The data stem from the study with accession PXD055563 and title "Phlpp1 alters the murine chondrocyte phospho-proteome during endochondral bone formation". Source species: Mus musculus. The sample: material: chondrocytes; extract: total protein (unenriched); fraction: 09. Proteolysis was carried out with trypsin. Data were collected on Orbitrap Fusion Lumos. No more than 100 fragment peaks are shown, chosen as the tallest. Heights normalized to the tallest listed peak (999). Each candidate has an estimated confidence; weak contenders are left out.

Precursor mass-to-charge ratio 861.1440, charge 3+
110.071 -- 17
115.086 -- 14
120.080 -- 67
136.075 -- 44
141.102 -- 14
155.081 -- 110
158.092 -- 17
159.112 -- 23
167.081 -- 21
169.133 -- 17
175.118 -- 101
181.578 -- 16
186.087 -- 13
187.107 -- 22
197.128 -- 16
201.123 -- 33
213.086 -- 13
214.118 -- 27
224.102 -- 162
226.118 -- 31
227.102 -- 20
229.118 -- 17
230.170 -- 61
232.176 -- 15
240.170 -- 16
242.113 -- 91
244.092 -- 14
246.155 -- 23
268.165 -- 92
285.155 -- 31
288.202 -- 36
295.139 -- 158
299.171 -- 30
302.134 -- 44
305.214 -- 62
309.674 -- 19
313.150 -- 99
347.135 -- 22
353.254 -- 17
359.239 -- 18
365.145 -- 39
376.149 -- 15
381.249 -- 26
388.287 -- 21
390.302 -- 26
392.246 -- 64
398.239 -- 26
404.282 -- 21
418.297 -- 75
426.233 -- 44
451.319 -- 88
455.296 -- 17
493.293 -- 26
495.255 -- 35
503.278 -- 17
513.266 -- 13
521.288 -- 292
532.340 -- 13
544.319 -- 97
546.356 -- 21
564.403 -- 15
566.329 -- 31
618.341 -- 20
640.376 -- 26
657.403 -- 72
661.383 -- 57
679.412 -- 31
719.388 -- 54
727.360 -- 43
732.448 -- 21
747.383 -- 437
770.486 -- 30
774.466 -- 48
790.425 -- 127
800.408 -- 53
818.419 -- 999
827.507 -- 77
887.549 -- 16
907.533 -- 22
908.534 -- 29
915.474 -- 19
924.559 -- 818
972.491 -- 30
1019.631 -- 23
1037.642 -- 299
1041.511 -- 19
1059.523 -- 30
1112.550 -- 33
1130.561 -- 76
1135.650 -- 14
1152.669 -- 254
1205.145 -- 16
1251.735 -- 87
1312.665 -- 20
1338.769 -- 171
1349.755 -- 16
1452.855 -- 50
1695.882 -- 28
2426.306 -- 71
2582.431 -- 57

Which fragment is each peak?
ion	m/z
b5	818.419
y9	924.559
b4	747.383
y10	1037.642
b2	521.288
y11	1152.669
y13	1338.769
PGS-H2O internal	224.102
a5	790.425
PG internal	155.081
y1	175.118
APGS internal	313.150
y5	544.319
LPG internal	268.165
PGS internal	242.113
y12	1251.735
y8	827.507
b9	1130.561
y6	657.403
b1	392.246
intact tag	305.214
a4	719.388
b5-H2O	800.408
SVD internal	302.134
PGSAL internal	426.233
LS internal	201.123
b9-H2O	1112.550
PGLLGQ internal	566.329
APG internal	226.118
b8	1059.523
LGQ internal	299.171
b7	972.491
y7	770.486
a2	493.293
y6-NH3	640.376
LPGL internal	381.249
SV-CO internal	159.112
y2	246.155
SV internal	187.107
y9-NH3	907.533
EP internal	227.102
b11-H2O	1312.665
b3	618.341
b8-H2O	1041.511
b6	915.474
y3	359.239
DL internal	229.118
b2-H2O	503.278
y1-NH3	158.092
y11-NH3	1135.650
GQ internal	186.087
PGSALS internal	513.266

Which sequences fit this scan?
(tmtpro)-SEPEAPGSALSVDLPGLLGQLAR (confidence 99%)

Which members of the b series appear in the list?
b1, b2, b3, b4, b5, b6, b7, b8 and b9.

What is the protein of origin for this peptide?
Extended synaptotagmin-2 (Esyt2, Q3TZZ7), residues 20 to 42.

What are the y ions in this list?
y1, y2, y3, y5, y6, y7, y8, y9, y10, y11, y12 and y13.